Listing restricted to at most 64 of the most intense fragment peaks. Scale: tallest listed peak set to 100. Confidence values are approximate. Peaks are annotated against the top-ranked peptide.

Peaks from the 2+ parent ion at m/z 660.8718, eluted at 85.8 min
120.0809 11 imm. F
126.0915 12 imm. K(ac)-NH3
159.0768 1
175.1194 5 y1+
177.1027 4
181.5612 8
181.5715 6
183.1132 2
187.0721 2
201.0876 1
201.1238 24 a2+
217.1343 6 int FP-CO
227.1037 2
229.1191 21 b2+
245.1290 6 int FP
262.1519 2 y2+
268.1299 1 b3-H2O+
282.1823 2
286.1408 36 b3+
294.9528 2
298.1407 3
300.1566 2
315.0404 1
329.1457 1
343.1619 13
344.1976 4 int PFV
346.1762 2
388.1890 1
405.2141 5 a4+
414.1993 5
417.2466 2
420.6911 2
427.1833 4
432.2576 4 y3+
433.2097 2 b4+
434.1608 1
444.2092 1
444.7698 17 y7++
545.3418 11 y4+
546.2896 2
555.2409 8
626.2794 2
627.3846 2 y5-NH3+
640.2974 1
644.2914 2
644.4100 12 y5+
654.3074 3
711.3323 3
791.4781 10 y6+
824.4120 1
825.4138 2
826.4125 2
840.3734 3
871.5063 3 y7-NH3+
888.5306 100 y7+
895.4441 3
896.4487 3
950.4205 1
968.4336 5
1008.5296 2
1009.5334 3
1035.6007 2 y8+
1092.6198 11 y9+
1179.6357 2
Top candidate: DLGFPFVLK(ac)SR
Assignment confidence: very high, 99%
Modified residues: acetylation on K9
Molecular formula: C63H97N15O16
Precursor mass error: +4.0 ppm
Intensity explained: 73%
Protein match: Phosphoribosylaminoimidazole carboxylase (ADE2, P21264)
Precursor neutral mass: 1319.729 Da

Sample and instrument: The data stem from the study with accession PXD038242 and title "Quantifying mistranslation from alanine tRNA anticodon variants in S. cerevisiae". Organism(s): Saccharomyces cerevisiae. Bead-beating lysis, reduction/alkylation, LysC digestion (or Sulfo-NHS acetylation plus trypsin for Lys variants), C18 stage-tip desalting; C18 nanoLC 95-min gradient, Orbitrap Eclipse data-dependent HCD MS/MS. Experimental condition: material: cells; medium: medium lacking leucine and uracil. Proteins were subjected to digestion with trypsin. Fragment spectra were generated by HCD and measured on Orbitrap Eclipse.